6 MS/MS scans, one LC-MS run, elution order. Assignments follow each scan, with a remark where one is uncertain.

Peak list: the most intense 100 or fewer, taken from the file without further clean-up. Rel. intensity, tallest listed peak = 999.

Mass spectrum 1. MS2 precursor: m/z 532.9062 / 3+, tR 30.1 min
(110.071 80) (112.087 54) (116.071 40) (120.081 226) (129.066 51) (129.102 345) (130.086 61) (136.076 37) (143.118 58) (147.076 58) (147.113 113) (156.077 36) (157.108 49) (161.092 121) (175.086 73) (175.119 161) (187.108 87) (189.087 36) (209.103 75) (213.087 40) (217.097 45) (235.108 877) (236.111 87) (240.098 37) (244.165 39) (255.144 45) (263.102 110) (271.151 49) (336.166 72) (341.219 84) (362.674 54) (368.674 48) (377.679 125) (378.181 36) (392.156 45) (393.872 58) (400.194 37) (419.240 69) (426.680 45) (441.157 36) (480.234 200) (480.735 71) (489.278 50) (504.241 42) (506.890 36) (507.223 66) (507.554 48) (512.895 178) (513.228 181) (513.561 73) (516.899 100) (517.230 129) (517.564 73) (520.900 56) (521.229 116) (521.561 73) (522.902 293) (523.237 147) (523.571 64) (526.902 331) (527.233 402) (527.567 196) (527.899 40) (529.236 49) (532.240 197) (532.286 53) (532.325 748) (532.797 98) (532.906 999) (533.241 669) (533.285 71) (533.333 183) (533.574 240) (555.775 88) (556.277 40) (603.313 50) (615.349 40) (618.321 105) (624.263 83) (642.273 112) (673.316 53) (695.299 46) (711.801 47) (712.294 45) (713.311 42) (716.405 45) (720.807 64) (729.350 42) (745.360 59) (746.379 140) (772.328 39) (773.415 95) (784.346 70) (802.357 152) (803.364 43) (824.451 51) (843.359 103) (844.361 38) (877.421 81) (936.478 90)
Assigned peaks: 175.119 [y1 +R], 716.405 [y7], 720.807 [y13^2], 271.151 [b2 +RN], 400.194 [b3 +E], 529.236 [b4 +E], 441.157 [b7^2 +AQD(ca)], 711.801 [b13^2], 157.108 [y1-18], 426.680 [y8-17^2], 526.902 [parent-18^3], 527.233 [parent-17^3], 532.906 [parent^3], 112.087 [immonium R-17], 527.567 [parent-17^3 isotope], 527.899 [parent-17^3 2nd isotope], 533.241 [parent^3 isotope], 533.574 [parent^3 2nd isotope]
Plausible peptides: {"RNEEAQDLSGGVQR with a calcium ion in place of two protons (+37.947 Da) (unlocalised)": 0.60, "other": 0.40}

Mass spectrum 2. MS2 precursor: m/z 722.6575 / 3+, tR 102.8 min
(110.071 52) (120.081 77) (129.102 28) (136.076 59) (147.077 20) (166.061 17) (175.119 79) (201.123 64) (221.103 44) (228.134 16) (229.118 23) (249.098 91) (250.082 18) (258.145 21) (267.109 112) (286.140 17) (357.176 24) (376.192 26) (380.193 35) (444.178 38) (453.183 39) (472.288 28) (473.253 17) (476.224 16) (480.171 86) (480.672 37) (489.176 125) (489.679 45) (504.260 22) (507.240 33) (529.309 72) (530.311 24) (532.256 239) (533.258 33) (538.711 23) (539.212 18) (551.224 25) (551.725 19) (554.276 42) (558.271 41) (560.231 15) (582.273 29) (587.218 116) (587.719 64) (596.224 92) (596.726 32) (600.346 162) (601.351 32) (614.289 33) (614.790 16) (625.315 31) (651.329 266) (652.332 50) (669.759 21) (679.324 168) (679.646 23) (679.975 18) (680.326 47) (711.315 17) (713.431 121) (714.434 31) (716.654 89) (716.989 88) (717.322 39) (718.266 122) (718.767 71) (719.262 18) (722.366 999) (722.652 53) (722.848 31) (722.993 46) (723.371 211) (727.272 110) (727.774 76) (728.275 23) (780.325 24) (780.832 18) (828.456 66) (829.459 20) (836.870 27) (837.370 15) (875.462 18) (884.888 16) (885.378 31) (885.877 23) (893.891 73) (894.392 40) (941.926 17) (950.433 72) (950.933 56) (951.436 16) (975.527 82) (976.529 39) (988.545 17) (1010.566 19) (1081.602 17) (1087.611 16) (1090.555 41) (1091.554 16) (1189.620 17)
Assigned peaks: 175.119 [y1 +R], 472.288 [y4 +PSI], 529.309 [y5 +G], 600.346 [y6 +A], 713.431 [y7 +I], 828.456 [y8 +D], 975.527 [y9 +F], 1090.555 [y10 +D], 1189.620 [y11 +V], 780.325 [y14^2 +GC(cam)D(ca)], 836.870 [y15^2 +L], 893.891 [y16^2 +N], 950.433 [y17^2 +I], 679.646 [y18^3 +H], 267.109 [b2 +EH], 380.193 [b3 +I], 489.176 [b8^2], 538.711 [b9^2 +V], 596.224 [b10^2 +D], 669.759 [b11^2 +F], 727.272 [b12^2 +D], 228.134 [y4-17^2], 884.888 [y16-18^2], 885.378 [y16-17^2], 941.926 [y17-17^2], 249.098 [b2-18], 476.224 [b4-18], 480.171 [b8-18^2], 587.218 [b10-18^2], 718.266 [b12-18^2], 716.654 [parent-18^3], 201.123 [int(SI)], 229.118 [int(DI)], 357.176 [int(DIAG)], 110.071 [immonium H], 120.081 [immonium F], 480.672 [b8-18^2 isotope], 489.679 [b8^2 isotope], 530.311 [y5 isotope], 539.212 [b9^2 isotope], 587.719 [b10-18^2 isotope], 596.726 [b10^2 isotope], 601.351 [y6 isotope], 679.975 [y18^3 isotope], 714.434 [y7 isotope], 716.989 [parent-18^3 isotope], 717.322 [parent-18^3 2nd isotope], 718.767 [b12-18^2 isotope], 727.774 [b12^2 isotope], 728.275 [b12^2 2nd isotope], 780.832 [y14^2 isotope], 829.459 [y8 isotope], 837.370 [y15^2 isotope], 885.877 [y16-17^2 isotope], 894.392 [y16^2 isotope], 950.933 [y17^2 isotope], 951.436 [y17^2 2nd isotope], 976.529 [y9 isotope], 1091.554 [y10 isotope]
Plausible peptides: {"EHINLGC(cam)DVDFDIAGPSIR and a calcium ion in place of two protons (+37.947 Da), position not fixed by the fragments": 0.90}

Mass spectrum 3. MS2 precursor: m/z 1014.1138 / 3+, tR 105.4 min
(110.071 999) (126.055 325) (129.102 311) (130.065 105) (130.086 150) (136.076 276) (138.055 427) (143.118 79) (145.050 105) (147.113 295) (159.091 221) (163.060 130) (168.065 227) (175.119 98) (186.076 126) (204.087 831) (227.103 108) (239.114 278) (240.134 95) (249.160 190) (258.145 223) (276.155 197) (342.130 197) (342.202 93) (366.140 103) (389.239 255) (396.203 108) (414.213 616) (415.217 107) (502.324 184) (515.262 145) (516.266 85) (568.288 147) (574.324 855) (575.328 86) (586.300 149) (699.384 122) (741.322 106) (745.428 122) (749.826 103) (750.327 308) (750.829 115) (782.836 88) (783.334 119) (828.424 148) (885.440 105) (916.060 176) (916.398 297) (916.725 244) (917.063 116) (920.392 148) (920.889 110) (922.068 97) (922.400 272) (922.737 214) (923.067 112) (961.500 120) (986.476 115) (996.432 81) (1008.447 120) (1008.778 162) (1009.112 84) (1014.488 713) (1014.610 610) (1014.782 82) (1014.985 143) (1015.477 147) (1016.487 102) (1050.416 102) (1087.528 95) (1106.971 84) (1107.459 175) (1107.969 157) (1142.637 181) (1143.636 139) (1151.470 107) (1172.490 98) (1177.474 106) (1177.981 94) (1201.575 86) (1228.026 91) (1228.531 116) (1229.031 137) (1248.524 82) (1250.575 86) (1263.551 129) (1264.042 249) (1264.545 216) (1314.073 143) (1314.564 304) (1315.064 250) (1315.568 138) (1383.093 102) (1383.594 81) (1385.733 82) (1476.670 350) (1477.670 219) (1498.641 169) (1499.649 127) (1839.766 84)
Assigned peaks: 147.113 [y1 +K], 276.155 [y2 +E], 389.239 [y3 +L], 502.324 [y4 +L], 745.428 [y6 +GW], 961.500 [y8 +SE], 1250.575 [y10 +C(cam)E], 1476.670 [y12 +PE], 1839.766 [y15 +PE(na)D], 920.392 [y15^2], 1106.971 [y19^2], 1228.026 [y21^2 +LE], 1263.551 [y22^2 +A], 1314.073 [y23^2 +T], 922.068 [y24^3 +H], 414.213 [b3 +YLH], 515.262 [b4 +T], 586.300 [b5 +A], 699.384 [b6 +L], 828.424 [b7 +E], 885.440 [b8 +G], 1087.528 [b10 +MA], 1201.575 [b11 +N], 782.836 [b14^2 +PE(na)D], 1383.093 [b24^2], 129.102 [y1-18], 130.086 [y1-17], 258.145 [y2-18], 396.203 [b3-18], 568.288 [b5-18], 249.160 [a2], 1008.447 [parent-17^3], 227.103 [int(PE)], 239.114 [int(HT)], 342.130 [int(DPE)], 415.217 [int(TALE)], 110.071 [immonium H], 136.076 [immonium Y], 159.091 [immonium W], 516.266 [b4 isotope], 783.334 [b14^2 isotope], 920.889 [y15^2 isotope], 922.400 [y24^3 isotope], 922.737 [y24^3 2nd isotope], 923.067 [y24^3 3rd isotope], 1008.778 [parent-17^3 isotope], 1009.112 [parent-17^3 2nd isotope], 1228.531 [y21^2 isotope], 1229.031 [y21^2 2nd isotope], 1264.042 [y22^2 isotope], 1264.545 [y22^2 2nd isotope], 1314.564 [y23^2 isotope], 1315.064 [y23^2 2nd isotope], 1315.568 [y23^2 3rd isotope], 1383.594 [b24^2 isotope], 1477.670 [y12 isotope]
Plausible peptides: {"YLHTALEGMANPEDPEC(cam)ESEGWLLEK plus a sodium ion in place of a proton (+21.982 Da), site not determined": 0.90}

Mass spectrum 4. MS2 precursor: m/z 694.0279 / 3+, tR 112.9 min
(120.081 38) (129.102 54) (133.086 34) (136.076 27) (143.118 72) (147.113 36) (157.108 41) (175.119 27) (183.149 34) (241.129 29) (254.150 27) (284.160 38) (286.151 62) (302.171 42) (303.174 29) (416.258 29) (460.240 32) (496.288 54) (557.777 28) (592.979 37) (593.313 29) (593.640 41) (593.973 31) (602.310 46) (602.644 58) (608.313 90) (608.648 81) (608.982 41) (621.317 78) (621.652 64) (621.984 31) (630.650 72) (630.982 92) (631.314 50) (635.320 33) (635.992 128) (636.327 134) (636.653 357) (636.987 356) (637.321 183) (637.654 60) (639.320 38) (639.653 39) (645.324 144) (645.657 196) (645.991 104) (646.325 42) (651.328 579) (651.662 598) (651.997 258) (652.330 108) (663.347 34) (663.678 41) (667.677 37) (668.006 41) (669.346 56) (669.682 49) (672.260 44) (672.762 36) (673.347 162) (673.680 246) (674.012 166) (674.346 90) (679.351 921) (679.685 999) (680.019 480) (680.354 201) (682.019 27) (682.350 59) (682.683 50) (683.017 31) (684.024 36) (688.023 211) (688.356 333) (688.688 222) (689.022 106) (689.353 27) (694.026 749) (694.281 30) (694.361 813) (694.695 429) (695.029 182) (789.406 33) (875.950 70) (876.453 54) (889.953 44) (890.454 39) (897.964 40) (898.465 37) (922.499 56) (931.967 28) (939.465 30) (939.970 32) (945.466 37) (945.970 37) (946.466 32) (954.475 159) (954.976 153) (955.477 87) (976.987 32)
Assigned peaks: -
Plausible peptides: no confident match

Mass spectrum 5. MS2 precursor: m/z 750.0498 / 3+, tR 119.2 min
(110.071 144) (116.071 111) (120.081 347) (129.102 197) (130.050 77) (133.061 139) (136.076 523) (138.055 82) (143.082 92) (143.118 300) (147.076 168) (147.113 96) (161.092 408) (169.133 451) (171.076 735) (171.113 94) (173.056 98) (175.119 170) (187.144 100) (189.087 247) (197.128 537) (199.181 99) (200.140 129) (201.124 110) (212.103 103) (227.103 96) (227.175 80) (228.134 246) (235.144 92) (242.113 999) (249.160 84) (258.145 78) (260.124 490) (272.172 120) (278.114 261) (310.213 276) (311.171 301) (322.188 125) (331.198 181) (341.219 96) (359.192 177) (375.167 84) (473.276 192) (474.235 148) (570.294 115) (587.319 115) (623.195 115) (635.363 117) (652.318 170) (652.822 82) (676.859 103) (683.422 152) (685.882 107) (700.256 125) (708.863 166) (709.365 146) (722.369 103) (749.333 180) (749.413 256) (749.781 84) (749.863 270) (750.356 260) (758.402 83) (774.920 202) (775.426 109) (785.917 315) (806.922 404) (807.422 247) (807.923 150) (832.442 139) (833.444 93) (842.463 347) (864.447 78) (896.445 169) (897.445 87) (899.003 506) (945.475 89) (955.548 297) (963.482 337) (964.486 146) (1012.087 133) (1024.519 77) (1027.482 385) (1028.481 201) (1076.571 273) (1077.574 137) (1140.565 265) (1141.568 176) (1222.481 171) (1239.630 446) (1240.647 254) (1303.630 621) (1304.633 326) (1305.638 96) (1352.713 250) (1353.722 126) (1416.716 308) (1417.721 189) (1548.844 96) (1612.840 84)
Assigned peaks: 175.119 [y1 +R], 322.188 [y2 +F], 635.363 [y4 +K(cam)Q], 896.445 [y6 +M(ox)N], 1027.482 [y7 +M], 1140.565 [y8 +I], 1303.630 [y9 +Y], 652.318 [y9^2], 1416.716 [y10 +I], 708.863 [y10^2], 758.402 [y11^2 +V], 1612.840 [y12 +P], 806.922 [y12^2], 945.475 [y14^2 +YN], 189.087 [b2 +TS], 260.124 [b3 +A], 359.192 [b4 +V], 832.442 [y6-64], 963.482 [y7-64], 1076.571 [y8-64], 1239.630 [y9-64], 1352.713 [y10-64], 676.859 [y10-64^2], 1548.844 [y12-64], 774.920 [y12-64^2], 171.076 [b2-18], 242.113 [b3-18], 161.092 [a2], 331.198 [a4], 143.118 [int(AV-28)], 169.133 [int(PV-28)], 171.113 [int(AV)], 197.128 [int(PV)], 212.103 [int(NP)], 258.145 [int(SAV)], 278.114 [int(YN)], 310.213 [int(PVI)], 311.171 [int(NPV)], 375.167 [int(YNP)], 473.276 [int(PVIY)], 474.235 [int(VYNP)], 120.081 [immonium F], 136.076 [immonium Y], 652.822 [y9^2 isotope], 709.365 [y10^2 isotope], 775.426 [y12-64^2 isotope], 807.422 [y12^2 isotope], 807.923 [y12^2 2nd isotope], 833.444 [y6-64 isotope], 897.445 [y6 isotope], 964.486 [y7-64 isotope], 1028.481 [y7 isotope], 1077.574 [y8-64 isotope], 1141.568 [y8 isotope], 1304.633 [y9 isotope], 1305.638 [y9 2nd isotope], 1353.722 [y10-64 isotope], 1417.721 [y10 isotope]
Plausible peptides: {"TSAVYNPVIYIMM(ox)NK(cam)QFR": 0.70, "other": 0.30}

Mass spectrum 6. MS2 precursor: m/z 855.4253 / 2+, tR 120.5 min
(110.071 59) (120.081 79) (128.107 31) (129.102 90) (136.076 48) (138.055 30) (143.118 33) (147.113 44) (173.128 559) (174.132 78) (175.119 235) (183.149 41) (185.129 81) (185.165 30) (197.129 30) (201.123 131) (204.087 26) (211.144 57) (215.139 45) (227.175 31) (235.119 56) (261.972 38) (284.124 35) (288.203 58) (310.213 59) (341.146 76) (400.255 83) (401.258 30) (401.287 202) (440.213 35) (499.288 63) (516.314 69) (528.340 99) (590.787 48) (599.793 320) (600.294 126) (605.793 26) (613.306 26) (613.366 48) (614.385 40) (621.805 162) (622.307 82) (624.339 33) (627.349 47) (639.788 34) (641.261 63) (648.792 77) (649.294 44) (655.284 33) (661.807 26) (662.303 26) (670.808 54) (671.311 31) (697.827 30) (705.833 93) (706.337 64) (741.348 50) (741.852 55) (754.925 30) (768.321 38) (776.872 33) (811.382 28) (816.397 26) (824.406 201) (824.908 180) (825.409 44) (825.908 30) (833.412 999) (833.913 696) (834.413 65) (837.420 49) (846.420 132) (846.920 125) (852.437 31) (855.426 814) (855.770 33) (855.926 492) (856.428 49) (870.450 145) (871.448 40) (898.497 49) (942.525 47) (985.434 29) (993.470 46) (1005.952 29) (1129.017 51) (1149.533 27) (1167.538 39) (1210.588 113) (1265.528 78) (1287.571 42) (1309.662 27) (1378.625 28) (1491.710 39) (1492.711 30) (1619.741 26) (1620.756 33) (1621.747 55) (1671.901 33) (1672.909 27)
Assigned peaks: 175.119 [y1 +R], 288.203 [y2 +L], 401.287 [y3 +I], 516.314 [y4 +D], 942.525 [y8], 185.129 [b2 +IA], 768.321 [b7], 499.288 [y4-17], 627.349 [y5-18], 670.808 [y11-17^2], 846.420 [parent-18^2], 855.426 [parent^2], 136.076 [immonium Y], 671.311 [y11-17^2 isotope], 846.920 [parent-18^2 isotope], 855.926 [parent^2 isotope], 856.428 [parent^2 2nd isotope]
Plausible peptides: {"IAAPDYVPTVEDILR with a calcium ion in place of two protons (+37.947 Da); the site is not settled": 0.90}

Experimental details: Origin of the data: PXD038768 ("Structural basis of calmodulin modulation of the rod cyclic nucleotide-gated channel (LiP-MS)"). The analysed material came from Bos taurus. Recorded for this sample: material: rod outer segment membranes. Proteolysis was carried out with trypsin. Instrument and fragmentation method: Orbitrap Exploris 480, HCD.